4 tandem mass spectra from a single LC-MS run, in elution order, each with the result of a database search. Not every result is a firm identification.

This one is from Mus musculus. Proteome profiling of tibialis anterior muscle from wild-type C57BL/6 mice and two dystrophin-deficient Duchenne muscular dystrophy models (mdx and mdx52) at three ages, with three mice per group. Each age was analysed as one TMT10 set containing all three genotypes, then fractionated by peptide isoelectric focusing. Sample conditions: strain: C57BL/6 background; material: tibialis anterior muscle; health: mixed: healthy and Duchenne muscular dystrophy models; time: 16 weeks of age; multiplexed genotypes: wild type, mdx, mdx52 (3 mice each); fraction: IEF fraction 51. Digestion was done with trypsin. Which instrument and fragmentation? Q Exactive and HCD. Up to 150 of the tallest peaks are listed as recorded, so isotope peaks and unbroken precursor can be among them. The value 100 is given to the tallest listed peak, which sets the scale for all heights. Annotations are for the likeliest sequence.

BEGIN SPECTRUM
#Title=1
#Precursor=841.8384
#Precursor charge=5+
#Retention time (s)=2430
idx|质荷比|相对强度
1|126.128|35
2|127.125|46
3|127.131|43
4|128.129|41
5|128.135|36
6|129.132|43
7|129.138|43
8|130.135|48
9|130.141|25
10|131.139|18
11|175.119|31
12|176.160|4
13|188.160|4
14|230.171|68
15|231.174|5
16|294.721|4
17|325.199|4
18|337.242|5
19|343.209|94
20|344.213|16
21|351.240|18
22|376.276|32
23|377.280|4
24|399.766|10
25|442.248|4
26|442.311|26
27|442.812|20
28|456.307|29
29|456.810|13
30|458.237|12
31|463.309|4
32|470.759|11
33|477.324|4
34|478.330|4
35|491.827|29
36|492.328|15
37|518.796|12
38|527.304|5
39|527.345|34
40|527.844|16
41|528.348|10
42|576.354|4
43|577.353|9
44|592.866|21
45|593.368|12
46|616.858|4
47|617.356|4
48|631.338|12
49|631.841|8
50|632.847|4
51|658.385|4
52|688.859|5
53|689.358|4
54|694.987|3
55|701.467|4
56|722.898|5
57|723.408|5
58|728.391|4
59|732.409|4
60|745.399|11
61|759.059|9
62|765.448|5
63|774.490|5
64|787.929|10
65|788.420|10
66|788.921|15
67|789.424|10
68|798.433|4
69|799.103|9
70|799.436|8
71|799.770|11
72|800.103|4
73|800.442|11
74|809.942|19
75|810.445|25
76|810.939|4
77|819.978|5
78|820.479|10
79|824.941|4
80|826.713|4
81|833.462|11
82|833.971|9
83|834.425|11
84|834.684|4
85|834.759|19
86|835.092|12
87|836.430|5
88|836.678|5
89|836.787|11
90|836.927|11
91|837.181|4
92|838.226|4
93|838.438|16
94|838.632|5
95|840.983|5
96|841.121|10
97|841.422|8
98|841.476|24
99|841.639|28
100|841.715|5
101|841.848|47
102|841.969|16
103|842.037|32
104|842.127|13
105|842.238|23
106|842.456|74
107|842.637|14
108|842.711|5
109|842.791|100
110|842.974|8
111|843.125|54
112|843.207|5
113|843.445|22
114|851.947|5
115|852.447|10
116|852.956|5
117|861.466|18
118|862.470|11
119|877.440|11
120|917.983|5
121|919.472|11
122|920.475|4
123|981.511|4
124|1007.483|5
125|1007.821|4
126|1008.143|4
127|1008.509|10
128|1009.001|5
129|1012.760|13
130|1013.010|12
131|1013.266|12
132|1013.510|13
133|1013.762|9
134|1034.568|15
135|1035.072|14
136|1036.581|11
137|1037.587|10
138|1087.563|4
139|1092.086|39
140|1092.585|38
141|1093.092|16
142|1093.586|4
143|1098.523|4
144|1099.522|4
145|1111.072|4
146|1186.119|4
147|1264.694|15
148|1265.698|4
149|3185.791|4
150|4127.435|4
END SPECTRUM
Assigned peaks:
y_1 +K[TMT6plex] 376.28
y_3 +AE 576.35
y_6 +GNN 861.47
y_17+++ 759.06
y_19+++ +PE 834.43
y_20+++ +E 877.44
b_2 +[TMT6plex]-K[TMT6plex]N 701.47
b_2++ 351.24
b_3++ +P 399.77
b_4++ +L 456.31
b_5++ +A 491.83
b_6++ +A 527.35
b_7++ +M 592.87
b_8++ +M 658.39
b_9++ +E 722.90
b_11++ +EE 851.95
b_14++ +PES 1008.51
y_6-H2O 843.45
ARP internal 325.20
cleaved tag 230.17
reporter 126.13
reporter 127.13
reporter 127.13
reporter 128.13
reporter 128.14
reporter 129.13
reporter 129.14
reporter 130.14
reporter 130.14
reporter 131.14
cleaved tag isotope 231.17
y_1 isotope 377.28
b_4++ isotope 456.81
b_5++ isotope 492.33
b_6++ isotope 527.84
b_6++ 2nd isotope 528.35
y_3 isotope 577.35
b_7++ isotope 593.37
y_19+++ isotope 834.76
y_19+++ 2nd isotope 835.09
b_11++ isotope 852.45
b_11++ 2nd isotope 852.96
y_6 isotope 862.47
Rank 1: [TMT6plex]-K[TMT6plex]NPLAAMMEEEPESARPEEGK[TMT6plex]SQDGNNAEK[TMT6plex] at M+2 (confidence 0.98)

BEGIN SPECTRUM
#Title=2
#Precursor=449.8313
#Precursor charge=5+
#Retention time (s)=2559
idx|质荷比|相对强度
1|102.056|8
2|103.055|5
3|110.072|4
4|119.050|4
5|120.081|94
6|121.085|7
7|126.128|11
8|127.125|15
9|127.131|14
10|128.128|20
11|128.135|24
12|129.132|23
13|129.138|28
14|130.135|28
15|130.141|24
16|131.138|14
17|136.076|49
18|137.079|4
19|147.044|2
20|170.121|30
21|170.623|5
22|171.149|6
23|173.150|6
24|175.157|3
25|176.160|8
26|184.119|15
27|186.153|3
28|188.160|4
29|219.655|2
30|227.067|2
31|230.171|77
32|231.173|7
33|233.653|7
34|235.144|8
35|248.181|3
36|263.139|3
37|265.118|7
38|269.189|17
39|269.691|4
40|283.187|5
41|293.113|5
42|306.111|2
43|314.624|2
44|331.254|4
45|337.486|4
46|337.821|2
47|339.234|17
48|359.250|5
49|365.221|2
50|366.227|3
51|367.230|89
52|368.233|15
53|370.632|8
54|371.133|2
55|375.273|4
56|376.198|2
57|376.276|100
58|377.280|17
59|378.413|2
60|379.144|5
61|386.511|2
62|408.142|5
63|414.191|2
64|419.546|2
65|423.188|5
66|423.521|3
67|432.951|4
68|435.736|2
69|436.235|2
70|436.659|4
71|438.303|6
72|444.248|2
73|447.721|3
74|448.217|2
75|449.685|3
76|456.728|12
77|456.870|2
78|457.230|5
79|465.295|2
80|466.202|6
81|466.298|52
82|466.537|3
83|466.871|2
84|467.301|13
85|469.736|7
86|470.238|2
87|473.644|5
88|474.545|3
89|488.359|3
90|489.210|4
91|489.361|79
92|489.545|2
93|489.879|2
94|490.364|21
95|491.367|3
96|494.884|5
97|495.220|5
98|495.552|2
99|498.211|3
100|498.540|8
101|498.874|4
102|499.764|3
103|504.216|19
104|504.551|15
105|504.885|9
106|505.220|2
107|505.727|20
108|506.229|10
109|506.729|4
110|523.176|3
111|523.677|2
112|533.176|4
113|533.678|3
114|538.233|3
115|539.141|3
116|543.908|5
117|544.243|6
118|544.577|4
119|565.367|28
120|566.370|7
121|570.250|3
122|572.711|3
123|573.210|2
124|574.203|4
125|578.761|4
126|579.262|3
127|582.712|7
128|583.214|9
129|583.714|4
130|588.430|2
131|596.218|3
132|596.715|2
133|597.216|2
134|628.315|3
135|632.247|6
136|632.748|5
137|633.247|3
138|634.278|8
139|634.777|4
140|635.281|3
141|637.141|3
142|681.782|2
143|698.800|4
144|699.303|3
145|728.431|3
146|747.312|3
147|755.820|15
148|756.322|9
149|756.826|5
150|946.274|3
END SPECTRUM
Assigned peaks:
y_1 +K[TMT6plex] 376.28
y_2 +L 489.36
y_3 +V 588.43
b_1 +[TMT6plex]-H 367.23
b_1++ 184.12
b_2 +V 466.30
b_2++ 233.65
b_3 +V 565.37
b_3++ 283.19
b_4 +Y 728.43
b_5++ +E[Cation:Ca] 448.22
b_6++ +D 505.73
b_7++ +E 570.25
b_8++ +Q 634.28
b_9++ +E 698.80
b_10++ +N 755.82
y_1-NH3 359.25
b_10-NH3++ 747.31
a_1 339.23
a_2 438.30
VY-CO internal 235.14
VY internal 263.14
immonium E 102.06
immonium H 110.07
immonium F 120.08
immonium Y 136.08
cleaved tag 230.17
reporter 126.13
reporter 127.13
reporter 127.13
reporter 128.13
reporter 128.14
reporter 129.13
reporter 129.14
reporter 130.14
reporter 130.14
reporter 131.14
immonium F isotope 121.09
immonium Y isotope 137.08
cleaved tag isotope 231.17
b_1 isotope 368.23
y_1 isotope 377.28
b_2 isotope 467.30
y_2 isotope 490.36
y_2 2nd isotope 491.37
b_6++ isotope 506.23
b_6++ 2nd isotope 506.73
b_3 isotope 566.37
b_8++ isotope 634.78
b_8++ 2nd isotope 635.28
b_9++ isotope 699.30
b_10++ isotope 756.32
b_10++ 2nd isotope 756.83
Rank 1: [TMT6plex]-HVVYEDEQENFVLK[TMT6plex] with a calcium ion in place of two protons (+37.947 Da) (unlocalised) (confidence 0.90)

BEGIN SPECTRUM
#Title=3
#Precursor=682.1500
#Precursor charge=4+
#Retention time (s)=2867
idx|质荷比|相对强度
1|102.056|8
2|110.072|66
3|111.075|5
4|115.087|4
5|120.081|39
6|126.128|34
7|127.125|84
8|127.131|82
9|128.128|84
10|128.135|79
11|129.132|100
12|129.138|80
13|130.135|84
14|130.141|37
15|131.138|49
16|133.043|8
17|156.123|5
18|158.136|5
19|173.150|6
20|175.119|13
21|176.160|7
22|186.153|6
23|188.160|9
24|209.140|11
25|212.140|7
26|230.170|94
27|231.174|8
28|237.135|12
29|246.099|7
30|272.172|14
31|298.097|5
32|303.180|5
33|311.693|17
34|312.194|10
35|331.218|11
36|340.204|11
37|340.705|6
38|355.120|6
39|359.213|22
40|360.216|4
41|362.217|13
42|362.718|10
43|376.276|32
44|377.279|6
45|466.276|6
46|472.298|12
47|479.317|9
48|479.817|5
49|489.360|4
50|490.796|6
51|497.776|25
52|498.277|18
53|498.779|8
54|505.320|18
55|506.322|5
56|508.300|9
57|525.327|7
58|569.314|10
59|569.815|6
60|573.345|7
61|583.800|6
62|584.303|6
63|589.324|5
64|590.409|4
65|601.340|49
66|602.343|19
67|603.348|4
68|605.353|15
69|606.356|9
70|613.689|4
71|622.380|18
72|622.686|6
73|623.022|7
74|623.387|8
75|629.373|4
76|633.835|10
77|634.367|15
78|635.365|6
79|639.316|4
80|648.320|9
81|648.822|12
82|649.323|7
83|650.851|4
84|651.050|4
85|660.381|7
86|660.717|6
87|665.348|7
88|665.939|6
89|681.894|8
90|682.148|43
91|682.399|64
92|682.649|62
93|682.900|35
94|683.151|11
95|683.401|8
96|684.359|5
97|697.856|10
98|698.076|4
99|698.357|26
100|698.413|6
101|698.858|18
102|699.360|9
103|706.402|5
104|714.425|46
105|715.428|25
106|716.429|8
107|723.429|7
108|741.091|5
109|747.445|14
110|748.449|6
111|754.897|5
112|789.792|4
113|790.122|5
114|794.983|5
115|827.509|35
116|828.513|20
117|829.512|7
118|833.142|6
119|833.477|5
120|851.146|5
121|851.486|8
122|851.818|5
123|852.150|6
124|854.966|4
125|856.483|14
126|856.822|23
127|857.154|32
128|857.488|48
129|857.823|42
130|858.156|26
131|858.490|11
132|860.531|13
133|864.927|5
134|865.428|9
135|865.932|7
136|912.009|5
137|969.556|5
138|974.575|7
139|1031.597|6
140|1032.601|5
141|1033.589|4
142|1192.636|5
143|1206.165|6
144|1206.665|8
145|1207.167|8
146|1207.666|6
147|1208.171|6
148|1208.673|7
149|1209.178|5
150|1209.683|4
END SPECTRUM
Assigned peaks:
y_1 +K[TMT6plex] 376.28
y_2 +E 505.32
y_3 +E 634.37
y_4 +L 747.45
y_5 +L 860.53
y_7++ +IK[TMT6plex] 665.94
y_9++ +EE 794.98
y_13+++ 789.79
b_1 +[TMT6plex]-E 359.21
b_5++ 569.31
b_6++ +E 633.84
b_7++ +E 698.36
b_8++ +I 754.90
b_9+++ +K[TMT6plex] 622.69
b_10+++ +L 660.38
b_11+++ +L 698.08
b_12+++ +E 741.09
a_1 331.22
parent++++ 682.15
immonium E 102.06
cleaved tag 230.17
reporter 126.13
reporter 127.13
reporter 127.13
reporter 128.13
reporter 128.14
reporter 129.13
reporter 129.14
reporter 130.14
reporter 130.14
reporter 131.14
cleaved tag isotope 231.17
b_1 isotope 360.22
y_1 isotope 377.28
y_2 isotope 506.32
b_5++ isotope 569.82
b_9+++ isotope 623.02
y_3 isotope 635.37
b_10+++ isotope 660.72
parent++++ isotope 682.40
parent++++ 2nd isotope 682.65
parent++++ 3rd isotope 682.90
b_11+++ isotope 698.41
b_7++ isotope 698.86
b_7++ 2nd isotope 699.36
y_4 isotope 748.45
y_13+++ isotope 790.12
Rank 1: [TMT6plex]-EDK[TMT6plex]YE[Methyl]EEIK[TMT6plex]LLEEK[TMT6plex] (confidence 0.80); alternatively [TMT6plex]-ED[Methyl]K[TMT6plex]YEEEIK[TMT6plex]LLEEK[TMT6plex] (confidence 0.05); alternatively other (confidence 0.15)
Too few site-determining ions to place the modification firmly.

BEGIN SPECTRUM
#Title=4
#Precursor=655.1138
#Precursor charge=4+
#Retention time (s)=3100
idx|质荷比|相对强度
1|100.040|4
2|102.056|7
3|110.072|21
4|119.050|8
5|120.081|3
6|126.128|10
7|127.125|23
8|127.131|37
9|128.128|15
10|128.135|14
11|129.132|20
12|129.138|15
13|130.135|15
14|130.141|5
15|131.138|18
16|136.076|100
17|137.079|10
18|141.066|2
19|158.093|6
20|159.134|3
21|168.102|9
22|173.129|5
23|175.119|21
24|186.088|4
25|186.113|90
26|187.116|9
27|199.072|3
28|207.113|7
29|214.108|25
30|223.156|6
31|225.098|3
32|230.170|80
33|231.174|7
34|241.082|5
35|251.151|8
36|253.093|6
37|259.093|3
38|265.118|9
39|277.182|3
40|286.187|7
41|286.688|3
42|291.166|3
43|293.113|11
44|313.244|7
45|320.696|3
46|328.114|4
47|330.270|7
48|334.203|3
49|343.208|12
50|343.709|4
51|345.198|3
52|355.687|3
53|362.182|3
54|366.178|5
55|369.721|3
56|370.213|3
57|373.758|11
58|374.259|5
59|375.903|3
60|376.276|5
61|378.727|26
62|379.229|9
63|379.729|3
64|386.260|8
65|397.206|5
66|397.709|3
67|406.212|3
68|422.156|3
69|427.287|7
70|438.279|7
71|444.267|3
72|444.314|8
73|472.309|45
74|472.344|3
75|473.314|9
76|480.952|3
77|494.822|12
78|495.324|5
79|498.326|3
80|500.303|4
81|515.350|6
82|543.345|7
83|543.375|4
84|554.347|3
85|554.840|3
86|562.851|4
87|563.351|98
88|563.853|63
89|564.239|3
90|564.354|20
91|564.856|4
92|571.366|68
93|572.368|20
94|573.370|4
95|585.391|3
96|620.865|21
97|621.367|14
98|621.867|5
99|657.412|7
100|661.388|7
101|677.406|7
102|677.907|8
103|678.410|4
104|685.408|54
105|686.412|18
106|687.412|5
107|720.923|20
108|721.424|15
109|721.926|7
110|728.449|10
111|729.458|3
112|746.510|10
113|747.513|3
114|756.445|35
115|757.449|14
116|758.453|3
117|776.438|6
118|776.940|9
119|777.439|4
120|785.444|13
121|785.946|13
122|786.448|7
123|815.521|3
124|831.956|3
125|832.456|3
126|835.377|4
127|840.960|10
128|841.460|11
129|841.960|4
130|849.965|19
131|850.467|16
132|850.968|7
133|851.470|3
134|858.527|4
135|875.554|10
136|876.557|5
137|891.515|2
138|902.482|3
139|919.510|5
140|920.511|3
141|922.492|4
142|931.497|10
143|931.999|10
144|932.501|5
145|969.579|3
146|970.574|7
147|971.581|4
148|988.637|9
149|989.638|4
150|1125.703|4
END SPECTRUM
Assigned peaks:
y_1 +R 175.12
y_4 +TLK[TMT6plex] 746.51
y_4++ 373.76
y_5 +E 875.55
y_5++ 438.28
y_6 +L 988.64
y_6++ 494.82
y_7 +H 1125.70
y_7++ 563.35
y_7+++ 375.90
y_8++ +D 620.87
y_9++ +L 677.41
y_10++ +S 720.92
y_10+++ 480.95
y_11++ +E 785.44
y_12++ +E 849.97
y_13++ +Y 931.50
b_2 +[TMT6plex]-IK[Succinyl] 571.37
b_2++ 286.19
b_3 +N 685.41
b_3++ 343.21
b_4 +A 756.45
b_4++ 378.73
b_5 +Y 919.51
y_1-NH3 158.09
y_2-NH3 515.35
y_5-NH3 858.53
y_7-NH3++ 554.84
y_11-H2O++ 776.44
y_12-H2O++ 840.96
y_13-H2O++ 922.49
b_2-H2O++ 277.18
b_3-H2O++ 334.20
b_4-H2O++ 369.72
b_4-NH3++ 370.21
b_5-NH3 902.48
a_2 543.38
a_3 657.41
a_4 728.45
a_5 891.52
NA internal 186.09
HL-CO internal 223.16
DH-CO internal 225.10
EE-H2O internal 241.08
HL internal 251.15
DH internal 253.09
EE internal 259.09
YE-CO internal 265.12
YE internal 293.11
LDH internal 366.18
YEE internal 422.16
immonium E 102.06
immonium H 110.07
immonium Y 136.08
cleaved tag 230.17
reporter 126.13
reporter 127.13
reporter 127.13
reporter 128.13
reporter 128.14
reporter 129.13
reporter 129.14
reporter 130.14
reporter 130.14
reporter 131.14
immonium Y isotope 137.08
cleaved tag isotope 231.17
b_2++ isotope 286.69
b_3++ isotope 343.71
y_4++ isotope 374.26
b_4++ isotope 379.23
b_4++ 2nd isotope 379.73
y_6++ isotope 495.32
y_7++ isotope 563.85
y_7++ 2nd isotope 564.35
y_7++ 3rd isotope 564.86
b_2 isotope 572.37
b_2 2nd isotope 573.37
y_8++ isotope 621.37
y_8++ 2nd isotope 621.87
y_9++ isotope 677.91
y_9++ 2nd isotope 678.41
b_3 isotope 686.41
b_3 2nd isotope 687.41
y_10++ isotope 721.42
y_10++ 2nd isotope 721.93
a_4 isotope 729.46
y_4 isotope 747.51
b_4 isotope 757.45
b_4 2nd isotope 758.45
y_11-H2O++ isotope 776.94
y_11-H2O++ 2nd isotope 777.44
y_11++ isotope 785.95
y_11++ 2nd isotope 786.45
y_12-H2O++ isotope 841.46
y_12-H2O++ 2nd isotope 841.96
y_12++ isotope 850.47
y_12++ 2nd isotope 850.97
y_12++ 3rd isotope 851.47
y_5 isotope 876.56
b_5 isotope 920.51
y_13++ isotope 932.00
y_13++ 2nd isotope 932.50
y_6 isotope 989.64
Rank 1: [TMT6plex]-IK[Succinyl]NAYEESLDHLETLK[TMT6plex]R (confidence 0.90)